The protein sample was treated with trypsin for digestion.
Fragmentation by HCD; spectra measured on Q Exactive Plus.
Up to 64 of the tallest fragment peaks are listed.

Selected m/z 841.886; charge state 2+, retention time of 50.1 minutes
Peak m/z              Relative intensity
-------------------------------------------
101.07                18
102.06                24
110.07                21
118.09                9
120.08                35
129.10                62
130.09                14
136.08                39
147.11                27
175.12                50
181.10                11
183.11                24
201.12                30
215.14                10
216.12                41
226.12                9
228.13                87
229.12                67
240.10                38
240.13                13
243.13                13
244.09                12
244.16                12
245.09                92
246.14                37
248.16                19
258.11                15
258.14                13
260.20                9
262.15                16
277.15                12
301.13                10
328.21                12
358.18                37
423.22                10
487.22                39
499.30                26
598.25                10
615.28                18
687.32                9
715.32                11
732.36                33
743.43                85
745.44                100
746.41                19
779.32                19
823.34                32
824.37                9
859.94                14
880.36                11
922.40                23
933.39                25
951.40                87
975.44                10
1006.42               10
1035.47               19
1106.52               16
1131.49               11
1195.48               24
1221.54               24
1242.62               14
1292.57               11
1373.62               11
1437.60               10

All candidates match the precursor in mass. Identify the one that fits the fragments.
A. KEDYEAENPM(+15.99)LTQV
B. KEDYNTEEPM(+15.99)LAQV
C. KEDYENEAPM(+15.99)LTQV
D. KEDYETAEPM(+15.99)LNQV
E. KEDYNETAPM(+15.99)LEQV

E, namely KEDYNETAPM(+15.99)LEQV. Totals of matched b and y ions: 4 for A, 5 for B, 5 for C, 4 for D and 10 for E.

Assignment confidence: 99%
Matched peaks:
ion	m/z
y1+	118.09
y2+	246.14
y6+	732.36
b2+	258.14
b6+	779.32
b7+	880.36
b8+	951.40
b10+	1195.48
b10++	598.25
b12+	1437.60
y2-H2O+	228.13
y2-NH3+	229.12
y6-NH3+	715.32
y11-H2O+	1292.57
b2-H2O+	240.13
b8-H2O+	933.39
b10-CH4SO+	1131.49
b12-CH4SO+	1373.62
int(PM(+15.99)L)	358.18
int(PM(+15.99)LE)	487.22
int(PM(+15.99)LEQ)	615.28
immonium Q	101.07
immonium E	102.06
immonium Y	136.08